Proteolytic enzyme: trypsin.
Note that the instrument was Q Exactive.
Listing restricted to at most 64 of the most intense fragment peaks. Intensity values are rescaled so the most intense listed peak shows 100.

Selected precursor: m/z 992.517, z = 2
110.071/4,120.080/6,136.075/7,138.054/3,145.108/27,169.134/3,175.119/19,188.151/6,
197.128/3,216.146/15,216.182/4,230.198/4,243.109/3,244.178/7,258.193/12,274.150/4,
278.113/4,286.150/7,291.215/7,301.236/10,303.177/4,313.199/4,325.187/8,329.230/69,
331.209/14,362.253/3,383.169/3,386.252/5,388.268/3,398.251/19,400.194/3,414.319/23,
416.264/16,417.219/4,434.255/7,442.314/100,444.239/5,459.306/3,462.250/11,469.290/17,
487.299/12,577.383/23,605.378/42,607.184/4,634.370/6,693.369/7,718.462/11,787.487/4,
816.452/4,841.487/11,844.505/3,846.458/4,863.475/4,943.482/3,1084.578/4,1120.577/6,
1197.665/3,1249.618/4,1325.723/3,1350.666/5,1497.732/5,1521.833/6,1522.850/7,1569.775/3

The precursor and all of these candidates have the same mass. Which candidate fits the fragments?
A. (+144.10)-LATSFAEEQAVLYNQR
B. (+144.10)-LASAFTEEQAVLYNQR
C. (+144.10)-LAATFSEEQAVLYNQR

B fits best.

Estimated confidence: 99%
Ions assigned: 120.080 immonium F; 136.075 immonium Y; 145.108 cleaved tag; 175.119 y(1); 230.198 a(1); 258.193 b(1); 286.150 y(2)-NH3; 301.236 a(2); 303.177 y(2); 329.230 b(2); 388.268 a(3); 398.251 b(3)-H2O; 400.194 y(3)-NH3; 416.264 b(3); 417.219 y(3); 459.306 a(4); 469.290 b(4)-H2O; 487.299 b(4); 634.370 b(5); 693.369 y(5); 846.458 b(7)-H2O; 863.475 y(7); 1120.577 y(9); 1249.618 y(10); 1350.666 y(11); 1497.732 y(12)